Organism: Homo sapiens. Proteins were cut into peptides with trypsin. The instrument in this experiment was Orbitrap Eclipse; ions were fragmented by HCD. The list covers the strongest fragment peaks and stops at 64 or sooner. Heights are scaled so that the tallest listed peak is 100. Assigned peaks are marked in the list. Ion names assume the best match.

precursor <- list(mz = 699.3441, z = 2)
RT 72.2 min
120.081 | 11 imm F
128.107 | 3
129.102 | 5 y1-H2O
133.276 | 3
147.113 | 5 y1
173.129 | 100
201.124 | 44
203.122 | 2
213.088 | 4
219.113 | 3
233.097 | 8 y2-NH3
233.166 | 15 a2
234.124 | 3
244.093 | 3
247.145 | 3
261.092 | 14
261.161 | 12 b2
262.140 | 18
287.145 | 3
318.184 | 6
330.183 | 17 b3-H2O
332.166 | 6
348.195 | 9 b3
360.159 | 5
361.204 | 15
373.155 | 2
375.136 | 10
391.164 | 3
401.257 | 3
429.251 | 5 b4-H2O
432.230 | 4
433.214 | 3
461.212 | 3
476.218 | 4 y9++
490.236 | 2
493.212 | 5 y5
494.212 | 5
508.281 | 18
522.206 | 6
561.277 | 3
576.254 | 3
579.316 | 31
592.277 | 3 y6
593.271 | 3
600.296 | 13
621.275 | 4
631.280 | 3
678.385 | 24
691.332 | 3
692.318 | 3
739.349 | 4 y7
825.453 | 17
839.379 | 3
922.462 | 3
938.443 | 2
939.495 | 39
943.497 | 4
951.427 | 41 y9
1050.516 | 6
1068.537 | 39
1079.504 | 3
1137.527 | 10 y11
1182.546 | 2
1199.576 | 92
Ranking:
* LFSVPDFVGDACK	99%
Calculated monoisotopic mass: 1396.6697 Da
Explained intensity: 21%
Cleavages seen: 7 of 12
Organism: Homo sapiens
Measured neutral mass: 1396.674 Da